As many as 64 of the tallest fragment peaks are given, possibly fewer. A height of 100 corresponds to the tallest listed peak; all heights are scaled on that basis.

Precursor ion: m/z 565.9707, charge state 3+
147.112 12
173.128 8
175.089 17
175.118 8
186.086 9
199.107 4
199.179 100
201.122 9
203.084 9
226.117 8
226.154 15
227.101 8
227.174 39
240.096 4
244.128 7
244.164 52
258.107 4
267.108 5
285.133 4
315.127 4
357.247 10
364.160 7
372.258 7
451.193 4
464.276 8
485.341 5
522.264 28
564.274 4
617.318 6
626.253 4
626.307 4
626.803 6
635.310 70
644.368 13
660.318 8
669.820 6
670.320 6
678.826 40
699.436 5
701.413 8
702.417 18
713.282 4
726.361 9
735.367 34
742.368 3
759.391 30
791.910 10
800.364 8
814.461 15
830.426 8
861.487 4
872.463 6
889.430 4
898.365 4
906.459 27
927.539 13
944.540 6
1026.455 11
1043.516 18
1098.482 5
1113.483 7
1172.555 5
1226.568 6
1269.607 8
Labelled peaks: [(147.112, "y1 +K"), (244.164, "y2 +P"), (372.258, "y3 +K"), (644.368, "y6 +SAN"), (759.391, "y7 +N[+0.9840]"), (906.459, "y8 +F"), (1043.516, "y9 +H"), (522.264, "y9²⁺"), (1172.555, "y10 +E"), (1269.607, "y11 +P"), (635.310, "y11²⁺"), (678.826, "y12²⁺ +S"), (735.367, "y13²⁺ +L"), (791.910, "y14²⁺ +L"), (227.174, "b2 +LL"), (226.154, "y2-H2O"), (742.368, "y7-NH3"), (889.430, "y8-NH3"), (626.307, "y11-H2O²⁺"), (626.803, "y11-NH3²⁺"), (669.820, "y12-H2O²⁺"), (670.320, "y12-NH3²⁺"), (726.361, "y13-H2O²⁺"), (199.179, "a2"), (173.128, "int. LS-CO"), (186.086, "int. AN"), (199.107, "int. PE-CO"), (201.122, "int. LS"), (227.101, "int. PE"), (267.108, "int. EH"), (285.133, "int. HF"), (364.160, "int. PEH"), (451.193, "int. SPEH"), (626.253, "int. PEHFN[+0.9840]"), (713.282, "int. PEHFN[+0.9840]S")]
Rank 1: LLLSPEHFN[+0.9840]SANKPK
Confidence in the match: 90%
Alternatives: LLLSPEHFNSAN[+0.9840]KPK (5%)
Modified residues: deamidation on N9
Calculated mass: 1694.8992 Da
Intensity explained: 73%
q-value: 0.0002
Protein: ATPase/kinase involved in NAD metabolism-like protein (Fjoh_1586, A5FJJ4)
Location: 344-358
Protein's organism: Flavobacterium johnsoniae
Neutral mass: 1694.890 Da
Residues whose order the peaks leave open: S10-N12

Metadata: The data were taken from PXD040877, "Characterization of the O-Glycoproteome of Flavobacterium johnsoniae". Organism: Flavobacterium johnsoniae UW101. The sample was digested using trypsin. Data acquired on Orbitrap Fusion Lumos.